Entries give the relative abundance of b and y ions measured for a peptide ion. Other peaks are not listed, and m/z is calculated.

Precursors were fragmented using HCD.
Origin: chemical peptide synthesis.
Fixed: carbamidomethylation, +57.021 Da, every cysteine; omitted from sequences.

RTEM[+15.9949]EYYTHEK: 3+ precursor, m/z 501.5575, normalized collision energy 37
(147.113,103) [y1]
(194.103,10) [b3++]
(207.111,29) [y3++]
(257.635,25) [y4++]
(267.621,97) [b4++]
(276.155,222) [y2]
(332.142,63) [b5++]
(339.166,54) [y5++]
(387.199,999) [b3]
(413.214,581) [y3]
(420.698,22) [y6++]
(514.262,622) [y4]
(534.234,639) [b4]
(663.277,898) [b5]
(677.325,725) [y5]
(826.340,145) [b6]
(840.389,196) [y6]
(969.431,42) [y7]
(989.403,19) [b7]
(1090.451,22) [b8]

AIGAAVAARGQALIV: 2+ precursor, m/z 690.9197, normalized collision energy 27
(118.086,12) [y1]
(185.128,143) [b2]
(231.170,353) [y2]
(242.150,161) [b3]
(313.187,158) [b4]
(344.254,24) [y3]
(384.224,166) [b5]
(391.238,5) [b9++]
(415.292,13) [y4]
(419.748,9) [b10++]
(483.293,160) [b6]
(483.778,344) [b11++]
(519.296,999) [b12++]
(543.350,2) [y5]
(554.330,65) [b7]
(575.838,294) [b13++]
(600.372,5) [y6]
(625.367,20) [b8]
(632.380,31) [b14++]
(756.473,41) [y7]
(781.468,109) [b9]
(827.510,103) [y8]
(838.489,46) [b10]
(898.547,252) [y9]
(966.548,163) [b11]
(997.615,149) [y10]
(1037.585,289) [b12]
(1068.652,141) [y11]
(1139.690,17) [y12]
(1150.669,501) [b13]
(1196.711,127) [y13]
(1263.753,17) [b14]

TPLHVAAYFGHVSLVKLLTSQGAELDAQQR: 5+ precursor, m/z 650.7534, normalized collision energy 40
(175.119,448) [y1]
(199.108,193) [b2]
(303.178,191) [y2]
(309.154,25) [y5++]
(310.182,57) [b6++]
(312.192,63) [b3]
(431.236,399) [y3]
(449.251,234) [b4]
(502.273,838) [y4]
(548.319,127) [b5]
(597.806,221) [b11++]
(617.300,999) [y5]
(619.356,70) [b6]
(647.341,108) [b12++]
(690.393,66) [b7]
(690.857,151) [b13++]
(730.384,347) [y6]
(747.399,160) [b14++]
(796.933,98) [b15++]
(853.457,74) [b8]
(859.427,174) [y7]
(1000.525,64) [b9]
(1057.547,90) [b10]

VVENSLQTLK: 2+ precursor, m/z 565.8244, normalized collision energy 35
(147.113,336) [y1]
(199.144,775) [b2]
(260.197,81) [y2]
(328.187,78) [b3]
(361.245,314) [y3]
(442.230,21) [b4]
(489.303,240) [y4]
(602.387,154) [y5]
(689.419,225) [y6]
(803.462,393) [y7]
(932.505,999) [y8]
(1031.573,143) [y9]

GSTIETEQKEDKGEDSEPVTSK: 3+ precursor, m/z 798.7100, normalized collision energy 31
(145.061,54) [b2]
(147.113,132) [y1]
(234.145,302) [y2]
(246.108,304) [b3]
(335.193,488) [y3]
(359.193,109) [b4]
(488.235,46) [b5]
(531.314,621) [y5]
(588.791,164) [y11++]
(589.283,111) [b6]
(646.304,115) [y12++]
(660.356,56) [y6]
(702.336,61) [b13++]
(710.826,44) [y13++]
(747.388,260) [y7]
(766.857,42) [b14++]
(774.873,161) [y14++]
(824.371,87) [b15++]
(838.902,112) [y15++]
(846.384,28) [b8]
(862.415,212) [y8]
(903.424,186) [y16++]
(932.408,139) [b17++]
(953.947,785) [y17++]
(991.458,126) [y9]
(1018.469,999) [y18++]
(1030.469,50) [b19++]
(1048.479,416) [y10]
(1075.011,317) [y19++]
(1103.521,55) [b10]
(1124.509,24) [b21++]
(1125.535,84) [y20++]
(1176.574,107) [y11]
(1218.548,84) [b11]
(1291.601,80) [y12]
(1420.644,69) [y13]
(1548.739,28) [y14]

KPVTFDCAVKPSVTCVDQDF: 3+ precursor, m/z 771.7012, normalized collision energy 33
(166.086,999) [y1]
(226.155,138) [b2]
(281.113,474) [y2]
(325.223,256) [b3]
(409.172,57) [y3]
(426.271,95) [b4]
(460.221,48) [b8++]
(524.199,57) [y4]
(573.340,110) [b5]
(665.845,106) [b12++]
(688.366,197) [b6]
(715.379,172) [b13++]
(765.903,87) [b14++]
(845.918,196) [b15++]
(848.397,110) [b7]
(895.452,67) [b16++]
(919.434,275) [b8]
(952.966,115) [b17++]
(1018.503,696) [b9]
(1146.598,151) [b10]

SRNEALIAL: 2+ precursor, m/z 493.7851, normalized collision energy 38
(132.102,333) [y1]
(203.139,274) [y2]
(244.117,7) [b4++]
(244.140,24) [b2]
(279.635,29) [b5++]
(316.223,4) [y3]
(336.177,12) [b6++]
(358.183,17) [b3]
(487.226,157) [b4]
(558.263,410) [b5]
(671.347,999) [b6]
(784.431,234) [b7]
(855.468,58) [b8]

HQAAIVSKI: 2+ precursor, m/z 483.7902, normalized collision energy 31
(132.102,182) [y1]
(260.197,357) [y2]
(266.125,737) [b2]
(337.162,258) [b3]
(347.229,288) [y3]
(354.195,33) [b7++]
(408.199,592) [b4]
(418.243,42) [b8++]
(446.297,160) [y4]
(521.283,999) [b5]
(559.381,37) [y5]
(620.352,796) [b6]
(630.419,41) [y6]
(701.456,224) [y7]
(707.383,331) [b7]
(829.514,142) [y8]
(835.478,40) [b8]

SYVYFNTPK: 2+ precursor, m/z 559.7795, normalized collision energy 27
(147.113,12) [y1]
(244.166,104) [y2]
(251.103,755) [b2]
(345.213,42) [y3]
(350.171,181) [b3]
(385.198,12) [y6++]
(434.732,47) [y7++]
(459.256,67) [y4]
(513.234,13) [b4]
(516.263,3) [y8++]
(606.325,330) [y5]
(769.388,999) [y6]
(868.456,836) [y7]
(1031.520,5) [y8]

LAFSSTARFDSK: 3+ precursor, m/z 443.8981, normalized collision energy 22
(147.113,8) [y1]
(185.128,160) [b2]
(234.145,127) [y2]
(332.197,9) [b3]
(349.172,1) [y3]
(412.717,4) [y7++]
(419.229,3) [b4]
(456.233,33) [y8++]
(496.240,1) [y4]
(499.749,140) [y9++]
(548.775,11) [b10++]
(573.283,999) [y10++]
(592.291,3) [b11++]
(608.801,447) [y11++]
(652.341,2) [y5]
(723.378,5) [y6]
(824.426,5) [y7]
(911.458,13) [y8]
(998.490,12) [y9]

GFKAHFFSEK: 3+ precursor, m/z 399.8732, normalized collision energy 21
(147.113,192) [y1]
(205.097,102) [b2]
(255.632,10) [y4++]
(271.148,287) [b5++]
(276.155,26) [y2]
(329.166,261) [y5++]
(333.192,8) [b3]
(344.682,145) [b6++]
(363.187,219) [y3]
(397.695,114) [y6++]
(418.216,62) [b7++]
(433.214,283) [y7++]
(461.732,70) [b8++]
(497.261,999) [y8++]
(510.256,367) [y4]
(526.253,166) [b9++]
(541.288,329) [b5]
(570.795,41) [y9++]
(657.324,226) [y5]
(688.357,33) [b6]
(794.383,36) [y6]
(835.425,17) [b7]
(865.420,36) [y7]
(922.457,8) [b8]

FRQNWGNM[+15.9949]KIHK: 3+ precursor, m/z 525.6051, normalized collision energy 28
(147.113,999) [y1]
(284.172,157) [y2]
(304.177,60) [b2]
(366.682,38) [b5++]
(393.718,32) [y6++]
(395.193,83) [b6++]
(397.256,56) [y3]
(432.235,41) [b3]
(515.269,42) [y8++]
(546.278,383) [b4]
(589.780,57) [b9++]
(636.319,27) [y10++]
(646.322,140) [b10++]
(672.386,53) [y5]
(714.851,343) [b11++]
(732.358,112) [b5]
(786.429,111) [y6]
(789.379,140) [b6]
(843.451,141) [y7]
(903.422,85) [b7]
(1050.457,29) [b8]

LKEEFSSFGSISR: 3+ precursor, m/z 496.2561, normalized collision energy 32
(175.119,74) [y1]
(188.121,9) [y3++]
(231.637,12) [y4++]
(242.186,30) [b2]
(260.148,4) [y5++]
(262.151,141) [y2]
(324.174,4) [b5++]
(333.682,33) [y6++]
(367.690,5) [b6++]
(371.229,16) [b3]
(375.235,135) [y3]
(411.206,5) [b7++]
(462.267,226) [y4]
(500.271,25) [b4]
(519.289,999) [y5]
(647.340,32) [b5]
(666.357,210) [y6]
(687.338,13) [y12++]
(734.372,26) [b6]
(753.389,83) [y7]
(821.404,74) [b7]
(840.421,19) [y8]
(968.472,4) [b8]
(987.489,5) [y9]